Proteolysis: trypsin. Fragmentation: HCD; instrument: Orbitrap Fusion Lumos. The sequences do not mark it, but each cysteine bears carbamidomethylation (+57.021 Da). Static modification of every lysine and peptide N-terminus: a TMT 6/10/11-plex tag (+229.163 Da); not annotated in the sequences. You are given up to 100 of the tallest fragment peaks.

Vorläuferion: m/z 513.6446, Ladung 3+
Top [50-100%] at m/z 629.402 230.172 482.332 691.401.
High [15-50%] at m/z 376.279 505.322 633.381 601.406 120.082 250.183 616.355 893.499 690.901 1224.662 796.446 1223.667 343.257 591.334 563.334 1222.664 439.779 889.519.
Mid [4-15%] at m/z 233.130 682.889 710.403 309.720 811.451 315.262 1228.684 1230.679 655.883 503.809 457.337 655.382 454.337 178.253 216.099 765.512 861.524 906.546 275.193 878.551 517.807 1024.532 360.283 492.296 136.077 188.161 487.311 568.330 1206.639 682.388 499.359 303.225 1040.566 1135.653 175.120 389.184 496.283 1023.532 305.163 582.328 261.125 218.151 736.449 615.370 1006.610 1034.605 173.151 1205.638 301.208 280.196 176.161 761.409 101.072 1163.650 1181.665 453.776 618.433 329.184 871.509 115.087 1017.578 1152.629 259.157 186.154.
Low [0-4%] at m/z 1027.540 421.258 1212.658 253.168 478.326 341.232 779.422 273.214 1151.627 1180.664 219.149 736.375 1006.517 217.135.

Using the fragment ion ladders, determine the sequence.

Given a precursor m/z of 513.6446 and a charge of 3+, the neutral mass equals 1537.912 Da.

From the C-terminus, the y series, with water plus one proton (19.018) as its origin:
y1 376.279: +357.261 = K(+229.16)
y2 505.322: +129.043 = E
y3 633.381: +128.059 = Q
y4 796.446: +163.065 = Y
y5 893.499: +97.053 = P
y6 1040.566: +147.067 = F
The gap from the last y ion to the whole peptide (MH+) is 498.35, which corresponds to a gap that may be L/I + R, after taking off the terminal +229.16 (this step gives no order)

b ions in order from the N-terminus, measured from a proton (1.007):
b1 343.257: +342.250 = L/I with the terminal +229.16
b2 499.359: +156.102 = R
b(n) 906.546: +407.187 = unidentified residues
b(n) 1034.605: +128.059 = Q
b(n) 1163.650: +129.045 = E
Last b -> MH+ - H2O (whole peptide): 357.26 = K(+229.16)

Assigned peptide LRFPYQEK, theoretical mass 1537.902 Da. The steps do not tell L from I, so the letters chosen there are not shown by the ladders.

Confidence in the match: 99%
Interpreted peaks:
m/z 101.07: imm Q
m/z 120.08: imm F
m/z 136.08: imm Y
m/z 230.17: intact tag
m/z 233.13: internal-PY-CO
m/z 250.18: b2++
m/z 253.17: y2++
m/z 261.13: internal-PY
m/z 315.26: a1
m/z 343.26: b1
m/z 376.28: y1
m/z 389.18: internal-PYQ
m/z 453.78: b5++
m/z 482.33: b2-NH3
m/z 487.31: y2-H2O
m/z 499.36: b2
m/z 505.32: y2
m/z 517.81: b6++
m/z 582.33: b7++
m/z 615.37: y3-H2O
m/z 616.36: y3-NH3
m/z 618.43: a3
m/z 629.40: b3-NH3
m/z 633.38: y3
m/z 779.42: y4-NH3
m/z 796.45: y4
m/z 878.55: a5
m/z 889.52: b5-NH3
m/z 893.50: y5
m/z 906.55: b5
m/z 1006.61: a6
m/z 1017.58: b6-NH3
m/z 1034.61: b6
m/z 1040.57: y6
m/z 1135.65: a7
m/z 1163.65: b7